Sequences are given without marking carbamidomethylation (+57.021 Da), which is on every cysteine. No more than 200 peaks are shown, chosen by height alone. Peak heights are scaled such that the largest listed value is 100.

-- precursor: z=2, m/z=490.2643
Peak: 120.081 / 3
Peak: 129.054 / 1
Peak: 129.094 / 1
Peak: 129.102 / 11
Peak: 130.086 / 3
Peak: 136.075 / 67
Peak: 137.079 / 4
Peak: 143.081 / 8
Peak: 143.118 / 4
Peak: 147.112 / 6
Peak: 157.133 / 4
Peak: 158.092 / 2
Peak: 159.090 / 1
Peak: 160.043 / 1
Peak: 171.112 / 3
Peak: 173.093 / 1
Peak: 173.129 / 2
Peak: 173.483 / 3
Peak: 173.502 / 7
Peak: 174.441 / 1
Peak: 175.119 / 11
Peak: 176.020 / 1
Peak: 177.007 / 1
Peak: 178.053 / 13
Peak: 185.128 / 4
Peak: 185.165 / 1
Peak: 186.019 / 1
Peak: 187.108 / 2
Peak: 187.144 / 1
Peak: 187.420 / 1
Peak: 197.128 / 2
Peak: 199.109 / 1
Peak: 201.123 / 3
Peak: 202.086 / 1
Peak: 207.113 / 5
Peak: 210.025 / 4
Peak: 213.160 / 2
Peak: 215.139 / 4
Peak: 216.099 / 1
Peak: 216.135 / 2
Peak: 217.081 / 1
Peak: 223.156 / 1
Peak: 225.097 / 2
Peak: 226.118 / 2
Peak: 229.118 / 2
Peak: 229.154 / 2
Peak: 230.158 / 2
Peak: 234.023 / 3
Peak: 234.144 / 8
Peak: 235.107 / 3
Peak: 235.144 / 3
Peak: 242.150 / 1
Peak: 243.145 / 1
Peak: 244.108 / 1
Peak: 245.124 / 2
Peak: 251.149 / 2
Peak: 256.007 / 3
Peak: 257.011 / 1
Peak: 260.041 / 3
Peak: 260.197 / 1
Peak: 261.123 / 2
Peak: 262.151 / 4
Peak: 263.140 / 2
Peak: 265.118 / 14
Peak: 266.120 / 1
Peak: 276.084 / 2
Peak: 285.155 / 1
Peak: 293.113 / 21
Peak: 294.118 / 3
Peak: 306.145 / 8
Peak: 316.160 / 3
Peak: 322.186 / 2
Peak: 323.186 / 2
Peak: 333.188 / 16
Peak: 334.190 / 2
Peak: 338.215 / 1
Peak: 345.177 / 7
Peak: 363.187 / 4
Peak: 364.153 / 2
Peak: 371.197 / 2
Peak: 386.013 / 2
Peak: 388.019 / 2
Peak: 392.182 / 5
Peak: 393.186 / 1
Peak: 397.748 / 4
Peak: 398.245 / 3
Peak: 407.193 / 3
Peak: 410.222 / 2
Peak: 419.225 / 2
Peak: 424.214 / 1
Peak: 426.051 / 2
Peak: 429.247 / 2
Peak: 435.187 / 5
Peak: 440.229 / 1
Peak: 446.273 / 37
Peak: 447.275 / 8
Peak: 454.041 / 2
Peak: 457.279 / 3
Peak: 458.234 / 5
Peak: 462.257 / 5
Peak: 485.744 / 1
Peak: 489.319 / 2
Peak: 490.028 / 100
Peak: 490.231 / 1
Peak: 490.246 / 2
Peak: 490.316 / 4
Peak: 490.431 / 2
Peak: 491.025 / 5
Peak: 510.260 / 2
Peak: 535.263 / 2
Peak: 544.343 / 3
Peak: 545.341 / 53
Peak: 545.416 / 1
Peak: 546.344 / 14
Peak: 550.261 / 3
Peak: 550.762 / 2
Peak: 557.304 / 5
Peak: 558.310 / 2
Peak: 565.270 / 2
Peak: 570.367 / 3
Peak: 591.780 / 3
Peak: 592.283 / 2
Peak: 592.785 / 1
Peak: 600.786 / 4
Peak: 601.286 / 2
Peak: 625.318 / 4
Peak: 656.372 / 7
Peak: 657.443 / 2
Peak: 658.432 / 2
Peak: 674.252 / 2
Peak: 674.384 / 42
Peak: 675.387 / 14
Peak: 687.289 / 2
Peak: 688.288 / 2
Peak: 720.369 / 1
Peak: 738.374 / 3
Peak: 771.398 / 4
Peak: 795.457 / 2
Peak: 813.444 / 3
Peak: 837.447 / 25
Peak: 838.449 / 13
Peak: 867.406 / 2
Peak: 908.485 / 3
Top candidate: AAYEVLASR
Probability: 99%
Mods: none | Intensity explained: 54% | Backbone bonds with an ion: 8 of 8 | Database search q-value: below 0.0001 | Protein: Two pore channel protein 2 (Tpcn2, Q8BWC0) | Species: Mus musculus | Measured neutral mass: 978.514 Da | Order not fixed by the main ion series: none
Assigned peaks: y1 at 175.119, y2 at 262.151, y3 at 333.188, y4 at 446.273, y5 at 545.341, y6 at 674.384, y7 at 837.447, y7(2+) at 419.225, y8 at 908.485, b2 at 143.081, b3 at 306.145, b4 at 435.187, y1-NH3 at 158.092, y2-NH3 at 245.124, y3-NH3 at 316.160, y4-NH3 at 429.247, y6-H2O at 656.372, y7-H2O(2+) at 410.222, a4 at 407.193, int. LA-CO at 157.133, int. LA at 185.128, int. VL-CO at 185.165, int. EV-CO at 201.123, int. AY-CO at 207.113, int. VL at 213.160, int. EV at 229.118, int. AY at 235.107, int. YE-CO at 265.118, int. YE at 293.113, int. AYE at 364.153, int. YEV at 392.182, Y immonium at 136.075, Y immonium isotope at 137.079, int. YE-CO isotope at 266.120, int. YE isotope at 294.118, y3 isotope at 334.190, int. YEV isotope at 393.186, y4 isotope at 447.275, y5 isotope at 546.344, y6 isotope at 675.387, y7 isotope at 838.449
Likely co-fragmented peptide: NKITLQDVVSHSK [z=3] - y1 at 147.112, y2 at 234.144, b2 at 243.145, b4 at 457.279, y4 at 458.234, y5 at 557.304, y7 at 771.398, b7 at 813.444

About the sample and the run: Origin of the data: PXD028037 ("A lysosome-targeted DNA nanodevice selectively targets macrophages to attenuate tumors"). This sample is of Mus musculus origin. Proteins were cut into peptides with trypsin. Instrument: Orbitrap Fusion Lumos; fragmentation: HCD.